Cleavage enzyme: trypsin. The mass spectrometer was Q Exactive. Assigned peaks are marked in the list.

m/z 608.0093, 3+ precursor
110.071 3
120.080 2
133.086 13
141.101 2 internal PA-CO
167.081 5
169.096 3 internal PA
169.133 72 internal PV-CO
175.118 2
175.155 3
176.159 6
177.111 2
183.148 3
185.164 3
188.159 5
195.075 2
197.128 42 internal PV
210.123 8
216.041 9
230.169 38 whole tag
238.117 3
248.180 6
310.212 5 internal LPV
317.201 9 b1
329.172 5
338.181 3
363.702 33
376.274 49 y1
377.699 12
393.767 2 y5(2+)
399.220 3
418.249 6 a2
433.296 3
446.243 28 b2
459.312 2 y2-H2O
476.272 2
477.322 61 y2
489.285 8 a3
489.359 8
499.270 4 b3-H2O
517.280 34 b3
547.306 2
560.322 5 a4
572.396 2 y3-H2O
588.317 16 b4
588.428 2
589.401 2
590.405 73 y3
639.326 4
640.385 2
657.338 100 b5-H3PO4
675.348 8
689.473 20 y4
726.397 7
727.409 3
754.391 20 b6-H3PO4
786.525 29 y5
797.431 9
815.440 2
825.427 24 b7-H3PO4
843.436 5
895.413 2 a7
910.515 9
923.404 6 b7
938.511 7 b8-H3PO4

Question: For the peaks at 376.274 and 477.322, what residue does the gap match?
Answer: The interval measures 101.048 and matches threonine (T), residue mass 101.048.

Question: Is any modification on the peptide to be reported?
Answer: Yes, as follows: a TMT 6/10/11-plex tag on the N-terminus, phosphorylation on S5 and a TMT 6/10/11-plex tag on K13.

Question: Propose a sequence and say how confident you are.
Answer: [TMT6plex]-SEAAS[Phospho]PALPVITK[TMT6plex]
Confidence: 0.99
Lower-ranked matches: none